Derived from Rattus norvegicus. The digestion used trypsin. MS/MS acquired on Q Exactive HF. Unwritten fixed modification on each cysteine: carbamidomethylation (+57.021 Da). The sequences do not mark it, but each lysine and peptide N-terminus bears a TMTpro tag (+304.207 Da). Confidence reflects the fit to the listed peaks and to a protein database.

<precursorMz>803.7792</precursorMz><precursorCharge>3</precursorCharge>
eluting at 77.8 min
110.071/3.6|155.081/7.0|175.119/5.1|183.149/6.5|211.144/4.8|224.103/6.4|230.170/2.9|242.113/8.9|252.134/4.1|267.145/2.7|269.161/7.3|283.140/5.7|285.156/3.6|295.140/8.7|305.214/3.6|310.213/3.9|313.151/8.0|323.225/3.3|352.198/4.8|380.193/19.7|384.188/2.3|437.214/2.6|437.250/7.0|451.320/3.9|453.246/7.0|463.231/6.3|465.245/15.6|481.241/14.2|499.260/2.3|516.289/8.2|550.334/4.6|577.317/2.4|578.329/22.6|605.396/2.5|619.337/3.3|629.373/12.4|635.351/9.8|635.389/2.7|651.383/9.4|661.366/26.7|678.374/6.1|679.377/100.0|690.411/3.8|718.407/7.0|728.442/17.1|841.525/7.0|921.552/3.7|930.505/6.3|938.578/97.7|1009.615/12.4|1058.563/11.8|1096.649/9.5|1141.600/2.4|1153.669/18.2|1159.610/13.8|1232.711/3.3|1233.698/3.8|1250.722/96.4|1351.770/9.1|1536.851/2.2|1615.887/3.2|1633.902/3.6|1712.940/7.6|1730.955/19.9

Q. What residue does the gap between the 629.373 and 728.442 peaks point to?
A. The match is valine (V): gap 99.069, residue mass 99.068.

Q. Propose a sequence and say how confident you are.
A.
1. CLTPPGQTPGSAPIVININR, probability 99%

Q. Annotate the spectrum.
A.
int(PG)	155.081
y1	175.119
int(PI-28)	183.149
int(PI)	211.144
int(PGS-18)	224.103
int(PGS)	242.113
int(PPG)	252.134
int(PGQ)	283.140
whole tag	305.214
int(PIV)	310.213
int(PGSA)	313.151
int(PPGQ)	380.193
int(PGQT)	384.188
a1	437.250
b1	465.245
int(PPGQT)	481.241
y4-17	499.260
y4	516.289
a2	550.334
b2	578.329
y5	629.373
a3	651.383
b3-18	661.366
b3	679.377
y6	728.442
y7	841.525
y8-17	921.552
b6	930.505
y8	938.578
y9	1009.615
b7	1058.563
y10	1096.649
b8-18	1141.600
y11	1153.669
b8	1159.610
y12-18	1232.711
y12-17	1233.698
y12	1250.722
y13	1351.770
y15	1536.851
y16-18	1615.887
y16	1633.902
y17-18	1712.940
y17	1730.955

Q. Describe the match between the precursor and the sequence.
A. Theoretical m/z = 803.7796, thus error = -0.5 ppm.

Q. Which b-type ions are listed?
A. b1, b2, b3, b6, b7 and b8.

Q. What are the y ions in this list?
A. y1, y4, y5, y6, y7, y8, y9, y10, y11, y12, y13, y15, y16 and y17.

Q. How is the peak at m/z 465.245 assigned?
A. The ion observed at m/z 465.245 is b1. It represents the first residue (C), charge 1+.